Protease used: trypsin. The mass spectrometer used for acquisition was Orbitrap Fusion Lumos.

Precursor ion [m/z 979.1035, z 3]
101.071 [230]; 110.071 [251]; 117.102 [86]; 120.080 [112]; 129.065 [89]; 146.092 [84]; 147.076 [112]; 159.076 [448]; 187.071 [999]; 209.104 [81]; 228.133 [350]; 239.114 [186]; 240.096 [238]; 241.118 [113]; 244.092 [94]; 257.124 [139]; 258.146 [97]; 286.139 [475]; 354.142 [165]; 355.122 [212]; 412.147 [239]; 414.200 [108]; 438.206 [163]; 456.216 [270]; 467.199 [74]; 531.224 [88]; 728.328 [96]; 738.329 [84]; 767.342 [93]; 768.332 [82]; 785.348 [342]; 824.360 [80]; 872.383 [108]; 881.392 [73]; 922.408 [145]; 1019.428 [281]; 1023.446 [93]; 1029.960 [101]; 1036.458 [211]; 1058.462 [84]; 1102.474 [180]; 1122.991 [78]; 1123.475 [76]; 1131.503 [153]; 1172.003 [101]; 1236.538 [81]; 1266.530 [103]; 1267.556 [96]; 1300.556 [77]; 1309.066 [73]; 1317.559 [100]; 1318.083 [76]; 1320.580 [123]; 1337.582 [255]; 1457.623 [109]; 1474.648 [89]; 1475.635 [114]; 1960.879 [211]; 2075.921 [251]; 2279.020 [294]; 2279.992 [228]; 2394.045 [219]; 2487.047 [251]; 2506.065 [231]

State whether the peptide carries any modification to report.
Negative.

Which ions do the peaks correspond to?
101.07 -> Q immonium | 110.07 -> H immonium | 120.08 -> F immonium | 129.07 -> y1-H2O | 147.08 -> y1 | 159.08 -> a2 | 187.07 -> b2 | 209.10 -> internal AH | 228.13 -> internal VQ | 239.11 -> internal HT | 244.09 -> internal QD | 257.12 -> internal QQ | 258.15 -> a3 | 286.14 -> b3 | 414.20 -> b4 | 438.21 -> y4-H2O | 456.22 -> y4 | 728.33 -> y7 | 767.34 -> y8-H2O | 768.33 -> y8-NH3 | 785.35 -> y8 | 872.38 -> y17-NH3^2 | 922.41 -> y9 | 1019.43 -> y10-NH3 | 1036.46 -> y10 | 1131.50 -> y22-NH3^2 | 1266.53 -> y12 | 1300.56 -> b25-NH3^2 | 1309.07 -> b25^2 | 1320.58 -> y13-NH3 | 1337.58 -> y13 | 1457.62 -> y14-NH3 | 1474.65 -> y14 | 1960.88 -> y19 | 2279.02 -> y22 | 2394.05 -> y23

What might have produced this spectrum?
DAVQQDGFNSLNTAHATENHGTGNHTAQ, 99%

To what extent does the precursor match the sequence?
The calculated m/z is 979.1032, so the error is +0.3 ppm.

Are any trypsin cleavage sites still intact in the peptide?
Count: 0.

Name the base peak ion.
Ion b2 is the peak at m/z 187.071: the first 2 residues (DA), charge 1+.